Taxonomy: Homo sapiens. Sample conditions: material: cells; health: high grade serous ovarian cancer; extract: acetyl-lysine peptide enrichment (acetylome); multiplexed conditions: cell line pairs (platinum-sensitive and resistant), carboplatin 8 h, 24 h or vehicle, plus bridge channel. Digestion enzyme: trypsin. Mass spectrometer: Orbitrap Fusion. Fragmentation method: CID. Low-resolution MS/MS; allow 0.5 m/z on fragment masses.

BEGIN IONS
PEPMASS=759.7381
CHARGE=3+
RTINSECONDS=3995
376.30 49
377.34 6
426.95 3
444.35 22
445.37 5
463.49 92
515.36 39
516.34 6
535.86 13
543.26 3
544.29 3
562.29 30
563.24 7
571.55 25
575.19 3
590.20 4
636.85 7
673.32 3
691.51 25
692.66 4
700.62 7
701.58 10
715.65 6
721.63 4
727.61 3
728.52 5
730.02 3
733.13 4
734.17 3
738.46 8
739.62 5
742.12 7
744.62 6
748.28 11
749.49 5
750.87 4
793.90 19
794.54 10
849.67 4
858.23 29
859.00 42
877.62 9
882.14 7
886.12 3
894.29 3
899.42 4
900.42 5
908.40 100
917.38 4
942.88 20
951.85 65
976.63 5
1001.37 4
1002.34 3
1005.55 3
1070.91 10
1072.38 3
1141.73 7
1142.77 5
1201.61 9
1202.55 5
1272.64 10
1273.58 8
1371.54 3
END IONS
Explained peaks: y1 (376.30), y2 (463.49), y3 (562.29), y4 (691.51), y6 (877.62), y7 (1005.55), y13++ (882.14), b2 (444.35), b3 (515.36), b6 (900.42), b7++ (535.86), b8 (1141.73), b8++ (571.55), b9 (1272.64), b9++ (636.85), b12++ (793.90), b13++ (858.23), b14++ (908.40), b15++ (951.85), b15-H2O++ or b15-NH3++ (942.88), y1 13C (377.34), b3 13C (516.34), y3 13C (563.24), y4 13C (692.66), b8 13C (1142.77), b9 13C (1273.58)
Suggested sequence: (+229.16)-TIAPC(+57.02)QK(+42.01)AMQDAEVSK(+229.16) (99%)
Formula: C91[13C]8H167N23[15N]2O31S2
Calculated monoisotopic mass: 2276.1910 Da
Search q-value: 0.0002
From protein: Stress-70 protein, mitochondrial (HSPA9, P38646)
Neutral mass: 2276.192 Da
Order taken from the database: T1-I2, P4-Q6, D11-A12